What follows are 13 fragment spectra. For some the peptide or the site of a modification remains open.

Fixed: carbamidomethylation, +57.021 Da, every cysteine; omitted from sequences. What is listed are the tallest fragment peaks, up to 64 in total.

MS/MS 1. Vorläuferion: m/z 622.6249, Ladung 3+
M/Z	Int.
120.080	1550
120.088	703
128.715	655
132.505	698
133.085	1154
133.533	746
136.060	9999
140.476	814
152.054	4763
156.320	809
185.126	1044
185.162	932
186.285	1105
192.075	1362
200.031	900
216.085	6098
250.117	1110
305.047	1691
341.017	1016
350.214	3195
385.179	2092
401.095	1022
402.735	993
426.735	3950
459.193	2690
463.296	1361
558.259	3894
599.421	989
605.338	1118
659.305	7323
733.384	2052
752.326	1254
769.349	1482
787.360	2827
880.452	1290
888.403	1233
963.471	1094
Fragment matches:
* 659.305 = y_5
* 558.259 = y_4
* 350.214 = b_3
* 787.360 = y_6
* 459.193 = y_3
* 385.179 = y_6-18^2
* 733.384 = b_7-98
* 120.080 = Imm-F
* 769.349 = y_6-18
* 463.296 = b_4
* 880.452 = b_8-98
* 888.403 = y_7
* 185.126 = y_1
* 185.162 = a_2
Potential peptides:
#1 IVHLSNS(+79.97)FTQTVNCR(+10.01) [60%]
#2 IVHLS(+79.97)NSFTQTVNCR(+10.01) [40%]
Neutral mass: 1864.853 Da

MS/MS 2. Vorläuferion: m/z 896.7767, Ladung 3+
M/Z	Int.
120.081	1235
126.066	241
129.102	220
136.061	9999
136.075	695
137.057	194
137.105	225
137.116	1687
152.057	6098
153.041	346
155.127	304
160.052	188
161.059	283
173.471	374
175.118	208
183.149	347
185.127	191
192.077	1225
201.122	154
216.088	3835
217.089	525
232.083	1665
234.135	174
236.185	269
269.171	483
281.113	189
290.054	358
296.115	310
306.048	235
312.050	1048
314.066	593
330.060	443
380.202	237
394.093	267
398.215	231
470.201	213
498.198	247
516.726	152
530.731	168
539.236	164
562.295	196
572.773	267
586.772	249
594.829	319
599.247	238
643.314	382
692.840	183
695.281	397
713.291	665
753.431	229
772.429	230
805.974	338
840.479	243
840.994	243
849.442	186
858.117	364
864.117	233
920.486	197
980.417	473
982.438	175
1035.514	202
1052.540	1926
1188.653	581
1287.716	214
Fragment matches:
* 1052.540 = y_9
* 137.116 = y_1-18
* 713.291 = b_7
* 1188.653 = y_10
* 269.171 = y_2
* 980.417 = b_10-98
* 695.281 = b_7-18
* 805.974 = y_14^2
* 594.829 = y_10^2
* 155.127 = y_1
* 498.198 = b_5
* 840.994 = y_15-98^2 iso1
* 840.479 = y_15-98^2
* 599.247 = b_6
* 380.202 = y_3-18
* 864.117 = p-98^3
* 398.215 = y_3
* 753.431 = y_6
* 1287.716 = y_11
* 470.201 = a_5
* 1035.514 = y_9-17
* 539.236 = b_11-98^2
Potential peptides:
#1 TGSDHTNPTS(+79.97)PLLVK(+8.01)PSDLLEENK(+8.01) [95%]
Modifications: phosphorylation on S10, a heavy SILAC label on K15 and a heavy SILAC label on K24; Chemical formula: C99[13C]12H183N26[15N]4O44P; Calculated mass: 2687.3026 Da; Matched intensity: 22%; Neutral mass: 2687.308 Da

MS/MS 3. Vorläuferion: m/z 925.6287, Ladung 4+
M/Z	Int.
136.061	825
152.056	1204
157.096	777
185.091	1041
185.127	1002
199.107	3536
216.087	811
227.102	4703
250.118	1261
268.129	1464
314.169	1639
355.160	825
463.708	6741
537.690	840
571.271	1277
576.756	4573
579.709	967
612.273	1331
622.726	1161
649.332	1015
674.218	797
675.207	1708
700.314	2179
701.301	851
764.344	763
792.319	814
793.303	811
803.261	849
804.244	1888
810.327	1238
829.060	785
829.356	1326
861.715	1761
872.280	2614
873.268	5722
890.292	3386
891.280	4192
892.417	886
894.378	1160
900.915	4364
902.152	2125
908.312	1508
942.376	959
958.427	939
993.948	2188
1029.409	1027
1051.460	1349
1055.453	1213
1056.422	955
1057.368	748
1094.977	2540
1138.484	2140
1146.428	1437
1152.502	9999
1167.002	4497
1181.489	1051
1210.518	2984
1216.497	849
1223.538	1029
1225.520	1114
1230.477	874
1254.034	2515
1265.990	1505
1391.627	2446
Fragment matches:
* 1152.502 = y_9
* 463.708 = y_7^2
* 227.102 = PE internal
* 576.756 = y_9^2
* 1167.002 = y_21^2
* 900.915 = y_15^2
* 891.280 = b_7-17
* 199.107 = PE-28 internal
* 890.292 = b_7-18
* 1210.518 = y_22^2
* 1094.977 = y_19^2
* 1254.034 = y_23^2
* 1391.627 = y_12
* 993.948 = y_17^2
* 700.314 = y_5
* 1138.484 = y_20^2
* 804.244 = b_6-17
* 314.169 = y_2
* 1265.990 = b_24-17^2
* 1146.428 = b_21-17^2
* 1051.460 = y_18^2
* 612.273 = y_10^2
* 829.356 = y_6
* 571.271 = y_4
* 810.327 = b_7-98
* 1055.453 = y_8
* 1225.520 = b_24-98^2
* 185.091 = SP internal
* 1223.538 = y_10
* 185.127 = y_1
* 958.427 = y_16^2
* 1230.477 = b_23-17^2
* 803.261 = b_6-18
* 537.690 = b_9-18^2
* 355.160 = DPAA internal
* 674.218 = b_5-18
* 157.096 = SP-28 internal
Potential peptides:
#1 QR(+10.01)S(+79.97)DDESPSTSSGSSDADQR(+10.01)DPAAPEPEEQEER(+10.01) [98%]
Modifications: a heavy SILAC label on R2, phosphorylation on S3, a heavy SILAC label on R20 and a heavy SILAC label on R33; Chemical formula: C121[13C]18H218N33[15N]12O70P; Calculated mass: 3698.4868 Da; Matched intensity: 71%; Neutral mass: 3698.486 Da

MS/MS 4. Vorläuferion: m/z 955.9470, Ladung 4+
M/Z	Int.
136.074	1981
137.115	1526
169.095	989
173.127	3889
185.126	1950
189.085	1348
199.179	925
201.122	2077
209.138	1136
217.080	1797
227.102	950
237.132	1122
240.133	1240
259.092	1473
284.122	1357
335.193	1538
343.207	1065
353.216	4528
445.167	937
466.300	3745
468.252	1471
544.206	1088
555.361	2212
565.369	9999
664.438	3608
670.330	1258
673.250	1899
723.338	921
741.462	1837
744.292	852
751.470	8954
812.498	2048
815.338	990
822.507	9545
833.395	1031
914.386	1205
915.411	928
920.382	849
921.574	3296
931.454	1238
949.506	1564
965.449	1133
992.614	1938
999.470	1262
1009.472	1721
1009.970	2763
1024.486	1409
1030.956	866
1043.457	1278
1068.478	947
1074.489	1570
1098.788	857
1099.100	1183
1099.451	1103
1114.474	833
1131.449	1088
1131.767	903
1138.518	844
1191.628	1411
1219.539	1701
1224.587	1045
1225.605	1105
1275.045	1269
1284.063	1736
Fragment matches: none
Potential peptides: unidentified
Neutral mass: 3819.759 Da

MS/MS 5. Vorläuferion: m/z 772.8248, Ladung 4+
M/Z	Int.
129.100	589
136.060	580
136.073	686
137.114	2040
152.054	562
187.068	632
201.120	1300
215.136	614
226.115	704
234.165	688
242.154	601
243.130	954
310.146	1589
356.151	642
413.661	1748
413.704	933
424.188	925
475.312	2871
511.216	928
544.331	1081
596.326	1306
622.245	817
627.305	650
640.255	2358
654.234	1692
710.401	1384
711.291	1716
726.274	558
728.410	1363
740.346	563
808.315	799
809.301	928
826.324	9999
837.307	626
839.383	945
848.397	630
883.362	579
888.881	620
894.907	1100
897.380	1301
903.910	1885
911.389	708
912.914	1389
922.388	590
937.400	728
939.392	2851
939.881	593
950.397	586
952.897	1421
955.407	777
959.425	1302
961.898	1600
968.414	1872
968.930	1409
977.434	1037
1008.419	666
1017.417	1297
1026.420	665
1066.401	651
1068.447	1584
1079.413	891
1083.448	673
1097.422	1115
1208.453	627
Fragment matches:
* 826.324 = b_8
* 475.312 = y_4
* 939.392 = b_9
* 640.255 = b_6
* 137.114 = y_1-18
* 413.661 = b_8^2
* 711.291 = b_7
* 310.146 = b_3
* 1068.447 = b_10
* 728.410 = y_7-98
* 544.331 = y_5-98
* 243.130 = LE internal
* 413.704 = y_7^2
* 511.216 = b_5
* 809.301 = b_8-17
* 424.188 = b_4
* 622.245 = b_6-18
* 808.315 = b_8-18
* 937.400 = y_8-18
* 234.165 = PK(+8.01) internal
* 1026.420 = y_17-98^2
* 1066.401 = y_17-18^2
* 356.151 = b_7^2
* 187.068 = AD internal
* 215.136 = LE-28 internal
* 242.154 = y_2
* 922.388 = b_9-17
* 740.346 = y_13-98^2
Potential peptides:
#1 TAHNSEADLEES(+79.97)FNEHELEPSS(+79.97)PK(+8.01)SK(+8.01) [90%]
#2 TAHNSEADLEES(+79.97)FNEHELEPS(+79.97)SPK(+8.01)SK(+8.01) [5%]
Modifications: phosphorylation on S12, phosphorylation on S22, a heavy SILAC label on K24 and a heavy SILAC label on K26; Chemical formula: C110[13C]12H188N30[15N]4O55P2; Calculated mass: 3087.2718 Da; Matched intensity: 54%; Neutral mass: 3087.270 Da

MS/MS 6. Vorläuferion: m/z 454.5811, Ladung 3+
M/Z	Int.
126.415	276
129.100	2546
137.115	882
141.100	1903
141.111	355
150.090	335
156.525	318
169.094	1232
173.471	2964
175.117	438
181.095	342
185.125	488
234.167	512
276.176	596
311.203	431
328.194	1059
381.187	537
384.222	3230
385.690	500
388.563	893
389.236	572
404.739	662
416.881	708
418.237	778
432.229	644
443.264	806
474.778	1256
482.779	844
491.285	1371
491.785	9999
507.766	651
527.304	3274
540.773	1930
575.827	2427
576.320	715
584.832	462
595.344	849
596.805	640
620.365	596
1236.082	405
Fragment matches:
* 491.785 = y_8-98^2
* 527.304 = y_9-98^2
* 575.827 = y_10-98^2
* 540.773 = y_8^2
* 141.100 = PA-28 internal
* 169.094 = PA internal
* 443.264 = y_7-98^2
* 576.320 = y_9^2
* 416.881 = y_10^3
* 620.365 = y_5-98
* 276.176 = y_4^2
* 234.167 = PK(+8.01) internal
* 185.125 = y_1
Potential peptides:
#1 IPAPK(+8.01)ES(+79.97)LR(+10.01)SR(+10.01) [60%]
#2 IPAPK(+8.01)ESLR(+10.01)S(+79.97)R(+10.01) [35%]
Neutral mass: 1360.721 Da

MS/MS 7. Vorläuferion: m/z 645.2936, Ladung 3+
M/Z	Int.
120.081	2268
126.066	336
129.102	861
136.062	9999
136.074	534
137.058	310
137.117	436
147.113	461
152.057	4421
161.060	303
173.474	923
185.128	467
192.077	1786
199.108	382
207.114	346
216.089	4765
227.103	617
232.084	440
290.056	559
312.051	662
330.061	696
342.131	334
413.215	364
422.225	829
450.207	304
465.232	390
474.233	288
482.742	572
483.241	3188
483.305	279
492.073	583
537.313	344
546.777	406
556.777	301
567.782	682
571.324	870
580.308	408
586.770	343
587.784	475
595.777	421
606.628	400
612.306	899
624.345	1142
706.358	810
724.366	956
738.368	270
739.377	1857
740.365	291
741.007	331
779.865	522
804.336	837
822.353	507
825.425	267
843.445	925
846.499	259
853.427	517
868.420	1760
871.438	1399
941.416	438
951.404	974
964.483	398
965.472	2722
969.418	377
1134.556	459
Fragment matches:
* 483.241 = y_8^2
* 965.472 = y_8
* 120.081 = Imm-F
* 739.377 = y_6
* 868.420 = y_7
* 871.438 = b_9-98
* 624.345 = y_5
* 951.404 = b_9-18
* 724.366 = b_8-98
* 804.336 = b_8-18
* 822.353 = b_8
* 185.128 = y_1
* 941.416 = a_9
* 580.308 = b_6-98
* 969.418 = b_9
* 537.313 = y_4
* 342.131 = PED internal
* 556.777 = y_9^2
* 474.233 = y_8-18^2
Potential peptides:
#1 ASSR(+10.01)VS(+79.97)GSFPEDSSK(+8.01)ER(+10.01) [50%]
#2 ASS(+79.97)R(+10.01)VSGSFPEDSSK(+8.01)ER(+10.01) [25%]
#3 AS(+79.97)SR(+10.01)VSGSFPEDSSK(+8.01)ER(+10.01) [20%]
Neutral mass: 1932.859 Da

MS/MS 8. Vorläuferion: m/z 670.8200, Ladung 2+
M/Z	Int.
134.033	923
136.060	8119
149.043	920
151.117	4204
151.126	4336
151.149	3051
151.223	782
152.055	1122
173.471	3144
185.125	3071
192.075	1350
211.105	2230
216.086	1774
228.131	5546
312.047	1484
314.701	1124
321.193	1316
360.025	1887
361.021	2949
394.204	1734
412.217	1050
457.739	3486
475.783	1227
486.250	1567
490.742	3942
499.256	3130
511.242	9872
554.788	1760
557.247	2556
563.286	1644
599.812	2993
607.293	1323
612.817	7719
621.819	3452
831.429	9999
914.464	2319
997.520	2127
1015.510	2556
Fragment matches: none
Potential peptides: unidentified
Neutral mass: 1339.625 Da

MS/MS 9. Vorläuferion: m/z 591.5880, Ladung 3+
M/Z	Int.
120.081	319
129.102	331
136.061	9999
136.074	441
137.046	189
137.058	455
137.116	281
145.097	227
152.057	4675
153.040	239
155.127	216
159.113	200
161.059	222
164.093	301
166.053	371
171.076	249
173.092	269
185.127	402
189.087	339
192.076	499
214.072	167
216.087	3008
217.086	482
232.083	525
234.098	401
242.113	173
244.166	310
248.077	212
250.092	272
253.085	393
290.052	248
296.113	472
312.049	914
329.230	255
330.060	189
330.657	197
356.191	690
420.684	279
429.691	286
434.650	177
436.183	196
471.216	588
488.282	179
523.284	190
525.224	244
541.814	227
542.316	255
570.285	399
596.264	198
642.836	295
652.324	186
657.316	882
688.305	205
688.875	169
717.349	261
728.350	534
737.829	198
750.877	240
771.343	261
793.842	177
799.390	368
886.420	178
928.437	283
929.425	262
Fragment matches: none
Potential peptides: none found
Neutral mass: 1771.742 Da

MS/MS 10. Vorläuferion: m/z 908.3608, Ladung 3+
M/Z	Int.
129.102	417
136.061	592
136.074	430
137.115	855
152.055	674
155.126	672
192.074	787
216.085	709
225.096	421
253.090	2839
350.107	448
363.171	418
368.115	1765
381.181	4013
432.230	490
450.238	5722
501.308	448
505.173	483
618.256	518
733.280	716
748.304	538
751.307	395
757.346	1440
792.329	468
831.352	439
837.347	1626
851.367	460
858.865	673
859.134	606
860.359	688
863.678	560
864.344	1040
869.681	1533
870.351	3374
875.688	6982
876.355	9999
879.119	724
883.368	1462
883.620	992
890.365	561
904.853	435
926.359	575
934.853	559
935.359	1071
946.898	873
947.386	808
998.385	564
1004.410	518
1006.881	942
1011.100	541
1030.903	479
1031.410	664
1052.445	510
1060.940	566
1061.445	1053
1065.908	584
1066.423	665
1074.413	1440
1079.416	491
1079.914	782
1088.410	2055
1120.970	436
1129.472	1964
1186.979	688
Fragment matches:
* 875.688 = p-98^3
* 450.238 = y_4-98
* 253.090 = b_2
* 1088.410 = b_19^2
* 1129.472 = y_20-98^2
* 368.115 = b_3
* 757.346 = y_7-98
* 935.359 = b_16^2 iso1
* 1061.445 = y_19-98^2 iso1
* 1006.881 = b_18^2
* 946.898 = y_17-98^2
* 137.115 = y_1-18
* 947.386 = y_17-98^2 iso1
* 1079.914 = b_19-17^2
* 733.280 = b_6
* 1186.979 = y_21-98^2
* 155.126 = y_1
* 926.359 = b_16-17^2
* 1060.940 = y_19-98^2
* 998.385 = b_18-17^2
* 934.853 = b_16^2
* 748.304 = b_12^2
* 618.256 = b_5
* 1004.410 = y_18-98^2
* 1079.416 = b_19-18^2
* 505.173 = b_4
* 350.107 = b_3-18
* 136.074 = Imm-Y
* 225.096 = a_2
Potential peptides:
#1 DHDHLDNHR(+10.01)ESENSGDSGYPS(+79.97)EK(+8.01) [95%]
Modifications: a heavy SILAC label on R9, phosphorylation on S21 and a heavy SILAC label on K23; Chemical formula: C93[13C]12H154N29[15N]6O48P; Calculated mass: 2722.0648 Da; Matched intensity: 48%; Neutral mass: 2722.061 Da

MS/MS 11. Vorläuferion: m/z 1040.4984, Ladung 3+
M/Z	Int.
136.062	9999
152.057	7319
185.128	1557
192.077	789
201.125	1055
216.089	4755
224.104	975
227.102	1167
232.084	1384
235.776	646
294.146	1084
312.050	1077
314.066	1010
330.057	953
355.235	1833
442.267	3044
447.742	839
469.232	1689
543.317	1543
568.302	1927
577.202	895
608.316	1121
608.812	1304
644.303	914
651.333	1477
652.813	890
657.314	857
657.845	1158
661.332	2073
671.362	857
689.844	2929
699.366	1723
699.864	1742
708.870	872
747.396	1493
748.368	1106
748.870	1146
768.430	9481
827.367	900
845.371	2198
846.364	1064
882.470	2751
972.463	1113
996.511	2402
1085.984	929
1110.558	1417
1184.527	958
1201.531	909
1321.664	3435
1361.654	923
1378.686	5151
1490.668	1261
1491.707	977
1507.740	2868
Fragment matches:
* 768.430 = y_7
* 1378.686 = y_13
* 1321.664 = y_12
* 442.267 = y_4
* 689.844 = y_13^2
* 1507.740 = y_14
* 882.470 = y_8
* 996.511 = y_9
* 845.371 = b_8
* 661.332 = y_12^2
* 568.302 = PEIEV internal
* 355.235 = y_3
* 469.232 = PEIE internal
* 185.128 = y_1
* 543.317 = y_5
* 747.396 = b_8-98
* 1110.558 = y_10
* 608.812 = b_12-98^2 iso1
* 227.102 = PE internal
* 657.845 = b_13-98^2
* 748.870 = b_14-18^2 iso1
* 608.316 = b_12-98^2
* 748.368 = b_14-18^2
* 846.364 = b_8 iso1
* 201.125 = VT internal
* 224.104 = b_3-98
* 1361.654 = y_13-17
* 827.367 = b_8-18
* 652.813 = y_12-17^2
Potential peptides:
#1 S(+79.97)PGSNSK(+8.01)VPEIEVTVEGPNNNNPQTSAVR(+10.01) [50%]
#2 SPGSNS(+79.97)K(+8.01)VPEIEVTVEGPNNNNPQTSAVR(+10.01) [25%]
#3 SPGS(+79.97)NSK(+8.01)VPEIEVTVEGPNNNNPQTSAVR(+10.01) [25%]
Neutral mass: 3118.473 Da

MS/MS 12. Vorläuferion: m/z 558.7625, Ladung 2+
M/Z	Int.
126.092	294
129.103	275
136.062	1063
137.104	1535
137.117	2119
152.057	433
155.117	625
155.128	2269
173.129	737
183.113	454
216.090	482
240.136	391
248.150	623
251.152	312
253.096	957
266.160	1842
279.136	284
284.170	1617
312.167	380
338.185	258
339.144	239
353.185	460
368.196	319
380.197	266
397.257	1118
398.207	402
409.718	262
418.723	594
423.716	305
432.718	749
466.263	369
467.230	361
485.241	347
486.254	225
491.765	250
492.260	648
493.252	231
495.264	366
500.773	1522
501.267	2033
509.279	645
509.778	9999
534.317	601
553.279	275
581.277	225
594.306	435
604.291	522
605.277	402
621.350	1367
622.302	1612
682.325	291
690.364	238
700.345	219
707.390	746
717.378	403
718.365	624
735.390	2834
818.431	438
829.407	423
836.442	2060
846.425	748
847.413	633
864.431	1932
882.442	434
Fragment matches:
* 509.778 = p-98^2
* 735.390 = y_6
* 155.128 = y_1
* 137.117 = y_1-18
* 836.442 = y_7
* 864.431 = b_8-98
* 266.160 = y_2-18
* 284.170 = y_2
* 622.302 = b_6-98
* 621.350 = y_5
* 397.257 = y_3
* 253.096 = a_2
* 432.718 = b_8-98^2
* 718.365 = y_6-17
* 534.317 = y_4
* 418.723 = y_7^2
* 183.113 = b_2-98
* 818.431 = y_7-18
* 717.378 = y_6-18
* 398.207 = b_4-98
* 466.263 = y_8-18^2
* 467.230 = SHLE internal
* 485.241 = b_5-98
* 368.196 = y_6^2
* 251.152 = HL internal
* 380.197 = HLE internal
* 409.718 = y_7-18^2
* 338.185 = SHL internal
* 339.144 = NSH internal
Potential peptides:
#1 S(+79.97)LTNSHLEK(+8.01) [99%]
Modifications: phosphorylation on S1 and a heavy SILAC label on K9; Chemical formula: C37[13C]6H74N11[15N]2O19P; Calculated mass: 1115.5104 Da; Matched intensity: 65%; Neutral mass: 1115.510 Da

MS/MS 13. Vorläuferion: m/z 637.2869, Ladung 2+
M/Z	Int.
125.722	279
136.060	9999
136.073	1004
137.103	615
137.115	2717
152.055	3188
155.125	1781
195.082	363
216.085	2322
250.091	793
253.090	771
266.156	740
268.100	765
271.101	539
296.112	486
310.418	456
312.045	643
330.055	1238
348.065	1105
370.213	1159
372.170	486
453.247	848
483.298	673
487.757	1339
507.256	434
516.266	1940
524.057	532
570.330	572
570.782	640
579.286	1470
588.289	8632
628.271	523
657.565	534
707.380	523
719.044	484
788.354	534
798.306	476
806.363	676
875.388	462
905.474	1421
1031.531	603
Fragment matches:
* 588.289 = p-98^2
* 137.115 = y_1-18
* 516.266 = y_10-98^2
* 155.125 = y_1
* 905.474 = y_8
* 487.757 = y_9-98^2
* 370.213 = y_3
* 453.247 = y_8^2
* 266.156 = y_2-17
* 806.363 = b_9-98
* 483.298 = y_4
* 1031.531 = y_10-98
* 570.330 = y_5
* 271.101 = b_4-98
* 707.380 = y_6
* 628.271 = p-18^2
Potential peptides:
#1 GSGS(+79.97)PTHSLSQK(+8.01) [99%]
Modifications: phosphorylation on S4 and a heavy SILAC label on K12; Chemical formula: C42[13C]6H81N14[15N]2O22P; Calculated mass: 1272.5591 Da; Matched intensity: 45%; Neutral mass: 1272.559 Da

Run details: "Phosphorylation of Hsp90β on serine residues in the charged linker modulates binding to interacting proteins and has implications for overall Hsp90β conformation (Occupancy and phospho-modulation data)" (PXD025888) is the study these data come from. The biological source of the sample is Homo sapiens. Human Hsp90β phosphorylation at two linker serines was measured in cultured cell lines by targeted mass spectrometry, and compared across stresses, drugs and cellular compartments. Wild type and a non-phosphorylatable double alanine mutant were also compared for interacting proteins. The mass spectrometer was Orbitrap Fusion.